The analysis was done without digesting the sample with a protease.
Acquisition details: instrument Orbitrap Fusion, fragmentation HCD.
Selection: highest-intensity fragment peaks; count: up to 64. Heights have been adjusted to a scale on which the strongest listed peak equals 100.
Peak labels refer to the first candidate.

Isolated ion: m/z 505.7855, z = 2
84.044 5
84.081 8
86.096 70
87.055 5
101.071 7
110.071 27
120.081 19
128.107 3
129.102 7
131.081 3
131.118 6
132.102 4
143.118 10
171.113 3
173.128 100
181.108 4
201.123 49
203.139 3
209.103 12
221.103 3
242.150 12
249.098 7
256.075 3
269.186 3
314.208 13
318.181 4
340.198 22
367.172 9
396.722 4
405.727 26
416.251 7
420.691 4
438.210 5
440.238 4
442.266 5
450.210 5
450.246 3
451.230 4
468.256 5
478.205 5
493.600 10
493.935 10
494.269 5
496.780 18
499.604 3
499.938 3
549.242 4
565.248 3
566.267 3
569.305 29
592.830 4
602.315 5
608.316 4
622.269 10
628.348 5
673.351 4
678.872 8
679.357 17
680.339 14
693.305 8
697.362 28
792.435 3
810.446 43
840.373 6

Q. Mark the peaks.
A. {"Q-NH3 immonium": 84.044, "L/I immonium": 86.096, "Q immonium": 101.071, "H immonium": 110.071, "y1": 132.102, "a2": 173.128, "internal-HA-CO": 181.108, "b2": 201.123, "y2": 203.139, "internal-HA": 209.103, "internal-LQ": 242.150, "b3": 314.208, "y3": 340.198, "internal-TQH": 367.172, "y7-H2O++": 396.722, "y7++": 405.727, "internal-TQHA": 438.210, "b8++": 440.238, "b4": 442.266, "y4-H2O": 450.246, "y4-NH3": 451.230, "y4": 468.256, "p-H2O++": 496.780, "y5": 569.305, "y6-H2O": 679.357, "y6-NH3": 680.339, "y6": 697.362, "y7-H2O": 792.435, "y7": 810.446}

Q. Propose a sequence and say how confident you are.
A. SLLQTQHAL [very high]

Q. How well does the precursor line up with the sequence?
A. A theoretical m/z of 505.7851 puts the error at +0.8 ppm.